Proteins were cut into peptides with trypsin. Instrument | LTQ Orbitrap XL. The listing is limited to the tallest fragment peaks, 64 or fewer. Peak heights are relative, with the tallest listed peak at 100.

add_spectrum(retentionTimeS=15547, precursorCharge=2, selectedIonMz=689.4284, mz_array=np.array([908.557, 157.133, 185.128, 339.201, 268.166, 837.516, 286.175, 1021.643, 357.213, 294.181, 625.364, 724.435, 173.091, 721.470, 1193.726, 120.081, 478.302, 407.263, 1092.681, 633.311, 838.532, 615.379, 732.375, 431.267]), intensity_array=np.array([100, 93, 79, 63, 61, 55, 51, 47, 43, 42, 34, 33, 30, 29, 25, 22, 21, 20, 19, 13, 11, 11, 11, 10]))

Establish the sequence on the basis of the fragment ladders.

Charge 2+ and m/z 689.4284 put the neutral mass of the precursor at 1376.842 Da.

The y series is read from the C-terminus and starts from water plus a proton (19.018):
y2 294.181: +275.163 = a gap, perhaps F + K
y3 407.263: +113.082 = L/I
y4 478.302: +71.039 = A
y5 625.364: +147.062 = F
y6 724.435: +99.071 = V
y7 837.516: +113.081 = L/I
y8 908.557: +71.041 = A
y9 1021.643: +113.086 = L/I
y10 1092.681: +71.038 = A
y11 1193.726: +101.045 = T
Step from the last y ion to MH+: 184.12 = a gap, perhaps A + L/I

b ladder as read from the N-terminus, with a proton (1.007) as the base:
b2 185.128: +184.121 = a gap, perhaps A + L/I
b3 286.175: +101.047 = T
b4 357.213: +71.038 = A

Putting the steps together: <gap 184.121>TALALVFAL<gap 275.163>. This is not a full sequence. Mass does not tell L from I, so L stands for either.

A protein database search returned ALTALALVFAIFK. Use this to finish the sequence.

- AL: calculated 184.121, observed 184.121
- FK: calculated 275.163, observed 275.163
The whole peptide comes to 1376.843 Da, against 1376.842 measured.

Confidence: 99%
Fragment assignments: imm(F) (120.081), a2 (157.133), int TA (173.091), b2 (185.128), b3-H2O (268.166), b3 (286.175), y2 (294.181), b4-H2O (339.201), b4 (357.213), y3 (407.263), int ALVF (431.267), y4 (478.302), y5 (625.364), y6 (724.435), y7 (837.516), y8 (908.557), y9 (1021.643), y10 (1092.681), y11 (1193.726)